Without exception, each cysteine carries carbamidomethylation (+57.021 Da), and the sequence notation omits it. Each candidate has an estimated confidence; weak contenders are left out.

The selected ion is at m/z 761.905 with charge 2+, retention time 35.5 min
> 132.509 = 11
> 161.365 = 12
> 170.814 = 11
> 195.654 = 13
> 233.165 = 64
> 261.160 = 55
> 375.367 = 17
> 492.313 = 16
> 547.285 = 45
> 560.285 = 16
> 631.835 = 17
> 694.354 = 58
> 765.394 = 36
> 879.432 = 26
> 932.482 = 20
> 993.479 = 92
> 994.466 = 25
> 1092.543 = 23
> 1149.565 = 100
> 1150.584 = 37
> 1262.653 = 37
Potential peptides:
  LFLGVNNAFGSQAGK (99%)
Formula: C69H107N19O20
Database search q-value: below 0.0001
From protein: aconitate hydratase (acoA3, A0A0D8FRU2)
Residues: 590-604
Protein's organism: Ferrimicrobium acidiphilum
Measured neutral mass: 1521.795 Da
Cleavage: one end was not made by the enzyme
Residues the ladder does not order: L1-F2, G10-K15
Annotation:
> 132.509 = 11 <unknown>
> 161.365 = 12 <unknown>
> 170.814 = 11 <unknown>
> 195.654 = 13 <unknown>
> 233.165 = 64 <a2>
> 261.160 = 55 <b2>
> 375.367 = 17 <unknown>
> 492.313 = 16 <unknown>
> 547.285 = 45 <y6>
> 560.285 = 16 <unknown>
> 631.835 = 17 <y13^2>
> 694.354 = 58 <y7>
> 765.394 = 36 <y8>
> 879.432 = 26 <y9>
> 932.482 = 20 <unknown>
> 993.479 = 92 <y10>
> 994.466 = 25 <unknown>
> 1092.543 = 23 <y11>
> 1149.565 = 100 <y12>
> 1150.584 = 37 <unknown>
> 1262.653 = 37 <y13>

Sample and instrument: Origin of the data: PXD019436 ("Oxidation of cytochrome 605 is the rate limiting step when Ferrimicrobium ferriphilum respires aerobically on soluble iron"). Origin (species): Ferrimicrobium acidiphilum DSM 19497. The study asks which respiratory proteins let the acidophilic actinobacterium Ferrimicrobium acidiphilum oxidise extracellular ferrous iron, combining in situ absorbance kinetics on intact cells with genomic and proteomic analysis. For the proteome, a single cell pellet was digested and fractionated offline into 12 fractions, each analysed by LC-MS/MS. Experimental condition: strain: DSM 19497; material: cells. The digesting enzyme was trypsin. MS/MS on Orbitrap Fusion, fragmentation by HCD.